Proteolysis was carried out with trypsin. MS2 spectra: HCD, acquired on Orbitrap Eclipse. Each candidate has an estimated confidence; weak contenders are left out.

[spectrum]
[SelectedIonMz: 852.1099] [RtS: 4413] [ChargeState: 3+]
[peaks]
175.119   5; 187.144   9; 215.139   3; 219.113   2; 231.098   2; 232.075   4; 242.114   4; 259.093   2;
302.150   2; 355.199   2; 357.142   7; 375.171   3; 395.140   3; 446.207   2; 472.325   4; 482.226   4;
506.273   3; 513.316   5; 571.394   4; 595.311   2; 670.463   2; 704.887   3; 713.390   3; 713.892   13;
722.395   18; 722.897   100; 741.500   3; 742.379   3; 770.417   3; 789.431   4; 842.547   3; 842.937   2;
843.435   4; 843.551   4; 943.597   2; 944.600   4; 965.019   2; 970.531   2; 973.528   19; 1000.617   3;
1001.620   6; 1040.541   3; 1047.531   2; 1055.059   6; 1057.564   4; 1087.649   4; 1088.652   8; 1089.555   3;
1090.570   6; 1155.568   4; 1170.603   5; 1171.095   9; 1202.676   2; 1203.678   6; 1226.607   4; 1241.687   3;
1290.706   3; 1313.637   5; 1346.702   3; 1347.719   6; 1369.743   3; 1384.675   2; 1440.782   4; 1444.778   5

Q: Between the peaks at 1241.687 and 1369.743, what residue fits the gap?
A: Measured gap 128.056 versus residue mass 128.059: a match to glutamine (Q).

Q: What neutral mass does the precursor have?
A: 2553.308 Da, which is the difference m/z − 1.00728 multiplied by 3.

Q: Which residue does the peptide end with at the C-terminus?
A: Arginine (R)

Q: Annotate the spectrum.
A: 175.119 is y1 | 187.144 is a2 | 215.139 is b2 | 375.171 is b3 | 395.140 is internal-C[Carbamidomethyl]AY | 446.207 is b4 | 506.273 is internal-PSALH | 513.316 is y4 | 770.417 is y6 | 789.431 is y14^2 | 965.019 is y18-NH3^2 | 970.531 is y8 | 973.528 is y18^2 | 1040.541 is y9-NH3 | 1055.059 is y19^2 | 1057.564 is y9 | 1090.570 is y20^2 | 1170.603 is y21^2 | 1171.095 is y21^2 M+1 | 1241.687 is y11 | 1313.637 is b12 | 1369.743 is y12 | 1384.675 is b13 | 1440.782 is y13

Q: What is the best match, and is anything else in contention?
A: TLC[Carbamidomethyl]AYPSALHAQALSSLQEPQLR
Posterior probability: 0.99
Alternatives: none close
Another precursor seems to contribute: FATASADGQIFIYDGK (2+, m/z 852.42): 219.113 is b2 | 482.226 is y4 | 595.311 is y5 | 742.379 is y6 | 1155.568 is y10 | 1226.607 is y11